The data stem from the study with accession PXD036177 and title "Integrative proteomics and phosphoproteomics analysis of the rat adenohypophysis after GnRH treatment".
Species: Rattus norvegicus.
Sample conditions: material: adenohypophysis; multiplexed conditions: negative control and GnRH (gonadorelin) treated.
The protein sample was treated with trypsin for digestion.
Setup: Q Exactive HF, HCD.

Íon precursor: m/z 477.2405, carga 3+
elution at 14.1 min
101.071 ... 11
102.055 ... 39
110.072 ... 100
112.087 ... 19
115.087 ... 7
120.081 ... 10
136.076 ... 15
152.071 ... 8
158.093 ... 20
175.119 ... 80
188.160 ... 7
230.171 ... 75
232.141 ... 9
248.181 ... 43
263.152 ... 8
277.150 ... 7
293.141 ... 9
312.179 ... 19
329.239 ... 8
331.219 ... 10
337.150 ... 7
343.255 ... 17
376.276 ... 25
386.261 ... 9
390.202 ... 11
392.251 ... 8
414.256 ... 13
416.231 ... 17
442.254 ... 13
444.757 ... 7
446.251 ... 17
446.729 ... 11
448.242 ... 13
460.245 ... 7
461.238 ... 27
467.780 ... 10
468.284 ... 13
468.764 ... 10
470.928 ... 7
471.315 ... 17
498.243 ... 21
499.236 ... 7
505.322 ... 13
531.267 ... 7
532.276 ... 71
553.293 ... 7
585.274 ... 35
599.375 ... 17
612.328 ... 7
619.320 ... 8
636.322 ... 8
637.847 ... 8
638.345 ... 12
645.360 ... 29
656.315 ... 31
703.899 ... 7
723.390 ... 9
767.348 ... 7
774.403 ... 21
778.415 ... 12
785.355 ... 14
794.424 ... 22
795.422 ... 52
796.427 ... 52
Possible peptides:
1) (+229.16)-C(+57.02)AALEASGEHR (very strong, 99%)
Mods: a TMT 6/10/11-plex tag on the N-terminus and carbamidomethylation on C1
Monoisotopic mass: 1428.6983 Da
Precursor mass error: +1.0 ppm
Source protein: Endosialin (Cd248, A6HZ21)
Location: 131-141
Taxon: Rattus norvegicus
Precursor neutral mass: 1428.700 Da
Interpreted peaks: 110.072 Imm-H, 175.119 y1, 230.171 whole tag, 532.276 b3, 102.055 Imm-E, 585.274 y5, 656.315 y6, 645.360 b4, 461.238 b2, 774.403 b5, 498.243 y4, 158.093 y1-NH3, 112.087 Imm-R-NH3, 312.179 y2, 785.355 y7, 390.202 b1, 293.141 y5++, 767.348 y7-H2O